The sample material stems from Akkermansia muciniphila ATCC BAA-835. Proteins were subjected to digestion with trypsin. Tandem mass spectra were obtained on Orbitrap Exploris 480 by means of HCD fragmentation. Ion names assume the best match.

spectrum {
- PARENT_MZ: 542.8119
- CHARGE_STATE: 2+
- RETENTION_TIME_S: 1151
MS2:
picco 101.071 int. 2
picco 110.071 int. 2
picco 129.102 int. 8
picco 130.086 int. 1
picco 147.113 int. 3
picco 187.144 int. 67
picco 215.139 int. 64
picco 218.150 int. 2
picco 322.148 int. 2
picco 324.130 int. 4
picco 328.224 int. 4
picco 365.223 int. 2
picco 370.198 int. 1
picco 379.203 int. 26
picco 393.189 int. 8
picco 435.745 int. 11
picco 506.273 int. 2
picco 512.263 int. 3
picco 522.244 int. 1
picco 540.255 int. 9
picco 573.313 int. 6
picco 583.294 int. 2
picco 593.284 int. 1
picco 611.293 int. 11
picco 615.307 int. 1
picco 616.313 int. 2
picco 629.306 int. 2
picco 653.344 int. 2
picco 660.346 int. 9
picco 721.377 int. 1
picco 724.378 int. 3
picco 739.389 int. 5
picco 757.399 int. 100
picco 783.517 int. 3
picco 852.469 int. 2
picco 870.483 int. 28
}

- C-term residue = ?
  Lysine, symbol K.

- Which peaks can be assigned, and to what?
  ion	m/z
y1 +K	147.113
y2 +A	218.150
y5 +HAF	573.313
y6 +S	660.346
y7 +P	757.399
y7 2+	379.203
y8 +I	870.483
y8 2+	435.745
b2 +TI	215.139
b3 +I	328.224
y1-H2O	129.102
y1-NH3	130.086
y7-H2O	739.389
y7-H2O 2+	370.198
y8-H2O	852.469
a2	187.144
PSH internal	322.148
PSHA internal	393.189
PSHAF internal	540.255
PSHAFA internal	611.293
Imm-H	110.071

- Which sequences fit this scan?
  #1 TIIPSHAFAK	0.99

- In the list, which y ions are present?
  y1, y2, y5, y6, y7 and y8.

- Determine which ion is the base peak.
  The ion at m/z 757.399 is y7, corresponding to the last 7 residues (PSHAFAK), charge 1+.